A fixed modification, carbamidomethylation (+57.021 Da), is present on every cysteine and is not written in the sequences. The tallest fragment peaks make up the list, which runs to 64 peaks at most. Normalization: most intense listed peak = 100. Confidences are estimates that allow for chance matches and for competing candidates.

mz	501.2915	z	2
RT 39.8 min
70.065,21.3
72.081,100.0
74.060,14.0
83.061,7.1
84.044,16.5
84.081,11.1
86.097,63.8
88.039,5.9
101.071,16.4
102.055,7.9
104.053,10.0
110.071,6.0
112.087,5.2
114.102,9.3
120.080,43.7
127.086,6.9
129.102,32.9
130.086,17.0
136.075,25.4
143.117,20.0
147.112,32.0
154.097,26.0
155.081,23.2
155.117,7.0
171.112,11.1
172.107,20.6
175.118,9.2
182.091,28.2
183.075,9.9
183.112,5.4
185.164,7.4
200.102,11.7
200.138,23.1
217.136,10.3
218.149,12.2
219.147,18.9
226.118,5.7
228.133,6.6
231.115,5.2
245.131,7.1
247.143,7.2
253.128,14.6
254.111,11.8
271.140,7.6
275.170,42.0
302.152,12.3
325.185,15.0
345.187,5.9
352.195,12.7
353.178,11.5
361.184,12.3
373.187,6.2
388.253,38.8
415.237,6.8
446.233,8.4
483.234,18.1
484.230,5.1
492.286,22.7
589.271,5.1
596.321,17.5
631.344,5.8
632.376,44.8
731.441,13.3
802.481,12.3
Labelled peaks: 147.112 is y1+, 218.149 is y2+, 275.170 is y3+, 388.253 is y4+, 632.376 is y6+, 731.441 is y7+, 802.481 is y8+, 200.102 is b2+, 271.140 is b3+, 129.102 is y1-H2O+, 130.086 is y1-NH3+, 200.138 is y2-H2O+, 182.091 is b2-H2O+, 183.075 is b2-NH3+, 253.128 is b3-H2O+, 254.111 is b3-NH3+, 352.195 is b4-H2O+, 353.178 is b4-NH3+, 483.234 is b5-H2O+, 596.321 is b6-H2O+, 101.071 is a1+, 172.107 is a2+, 492.286 is precursor-H2O++, 143.117 is int. AV-CO, 171.112 is int. AV, 217.136 is int. MI-CO, 231.115 is int. VM, 245.131 is int. MI, 302.152 is int. AVM, 373.187 is int. AAVM, 415.237 is int. AVMI, 72.081 is immonium V, 84.044 is immonium Q-NH3, 84.081 is immonium K-NH3, 86.097 is immonium L/I, 104.053 is immonium M
Hits: {"QAAVMILGAK": "99%"}
Formula: C44H80N12O12S | Monoisotopic mass: 1000.5739 Da | Precursor mass error: -5.5 ppm | Backbone bonds with an ion: 7 of 9 | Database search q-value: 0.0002 | Protein match: lipopolysaccharide heptosyltransferase II (gmhB, A0A0K2GGF9) | Measured neutral mass: 1000.568 Da | Stretches of unproven order: Q1-A2, M5-I6

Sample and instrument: The material is from Nitrospira moscoviensis. Peptides were produced with trypsin as the protease. The mass spectrometer used for acquisition was Q Exactive.